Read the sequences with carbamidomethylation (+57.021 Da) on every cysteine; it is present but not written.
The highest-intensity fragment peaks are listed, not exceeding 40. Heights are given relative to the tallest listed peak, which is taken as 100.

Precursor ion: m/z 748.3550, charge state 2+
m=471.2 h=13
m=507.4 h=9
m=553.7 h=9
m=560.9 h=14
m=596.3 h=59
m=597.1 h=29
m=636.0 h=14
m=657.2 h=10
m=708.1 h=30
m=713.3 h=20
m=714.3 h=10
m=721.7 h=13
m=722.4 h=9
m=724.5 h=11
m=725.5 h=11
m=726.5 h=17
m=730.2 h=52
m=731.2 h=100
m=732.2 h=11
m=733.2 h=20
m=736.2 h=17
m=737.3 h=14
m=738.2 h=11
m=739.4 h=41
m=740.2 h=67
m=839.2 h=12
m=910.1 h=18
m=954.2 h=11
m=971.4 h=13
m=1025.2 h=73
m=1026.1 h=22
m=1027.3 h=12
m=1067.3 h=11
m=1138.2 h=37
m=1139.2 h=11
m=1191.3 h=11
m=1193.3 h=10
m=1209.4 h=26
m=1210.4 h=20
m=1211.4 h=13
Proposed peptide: TGQALDANDFSAASK
Probability correct: 99%
Also possible: nothing close
Modifications: none
Precursor error: +0.3 ppm
Share of listed intensity explained: 43%
Backbone bonds with an ion: 6 of 14
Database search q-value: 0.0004
Species: Ceratopteris richardii
Measured neutral mass: 1494.695 Da
Fragment ions:
m=471.2 h=13 = b5
m=507.4 h=9 = unknown
m=553.7 h=9 = unknown
m=560.9 h=14 = unknown
m=596.3 h=59 = unknown
m=597.1 h=29 = unknown
m=636.0 h=14 = unknown
m=657.2 h=10 = b7
m=708.1 h=30 = y7-NH3
m=713.3 h=20 = unknown
m=714.3 h=10 = unknown
m=721.7 h=13 = unknown
m=722.4 h=9 = unknown
m=724.5 h=11 = unknown
m=725.5 h=11 = unknown
m=726.5 h=17 = unknown
m=730.2 h=52 = unknown
m=731.2 h=100 = unknown
m=732.2 h=11 = unknown
m=733.2 h=20 = unknown
m=736.2 h=17 = unknown
m=737.3 h=14 = unknown
m=738.2 h=11 = unknown
m=739.4 h=41 = prec-H2O 2+
m=740.2 h=67 = prec-NH3 2+
m=839.2 h=12 = y8
m=910.1 h=18 = y9
m=954.2 h=11 = unknown
m=971.4 h=13 = unknown
m=1025.2 h=73 = y10
m=1026.1 h=22 = y10 isotope
m=1027.3 h=12 = unknown
m=1067.3 h=11 = unknown
m=1138.2 h=37 = y11
m=1139.2 h=11 = y11 isotope
m=1191.3 h=11 = b12
m=1193.3 h=10 = unknown
m=1209.4 h=26 = y12
m=1210.4 h=20 = y12 isotope
m=1211.4 h=13 = unknown

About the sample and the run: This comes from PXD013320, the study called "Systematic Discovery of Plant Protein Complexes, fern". The analysed material came from Ceratopteris richardii. The sample: run type: fraction series; material: frond extract; extract: native extract, size exclusion chromatography. Digestion of the proteins employed trypsin. Instrument used: Orbitrap Fusion. The fragment scans are low resolution (about ±0.5 m/z).